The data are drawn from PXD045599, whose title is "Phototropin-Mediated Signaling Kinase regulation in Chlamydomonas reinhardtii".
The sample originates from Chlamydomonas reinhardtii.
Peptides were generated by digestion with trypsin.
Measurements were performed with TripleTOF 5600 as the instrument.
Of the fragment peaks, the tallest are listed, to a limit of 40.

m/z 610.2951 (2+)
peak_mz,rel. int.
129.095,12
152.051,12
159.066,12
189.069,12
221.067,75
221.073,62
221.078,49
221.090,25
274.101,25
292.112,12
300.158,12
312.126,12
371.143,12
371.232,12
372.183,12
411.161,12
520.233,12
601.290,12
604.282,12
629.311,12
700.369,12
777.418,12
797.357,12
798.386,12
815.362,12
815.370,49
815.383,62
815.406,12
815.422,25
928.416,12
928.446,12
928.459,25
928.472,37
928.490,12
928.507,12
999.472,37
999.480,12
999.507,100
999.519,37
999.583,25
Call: KLEEAEDLASD (99%)
Modifications: none
Elemental formula: C50H82N12O23
Calculated monoisotopic mass: 1218.5616 Da
Protein match: Nop domain-containing protein (CHLRE_10g441400v5, A0A2K3DAI9)
Neutral mass: 1218.576 Da
Specificity: one end was not made by the enzyme
Interpreted peaks:
m/z 999.507: b9
m/z 815.383: b7
m/z 221.078: y2
m/z 928.459: b8
m/z 300.158: int. DLA
m/z 371.232: b3
m/z 520.233: y5
m/z 601.290: prec-H2O^2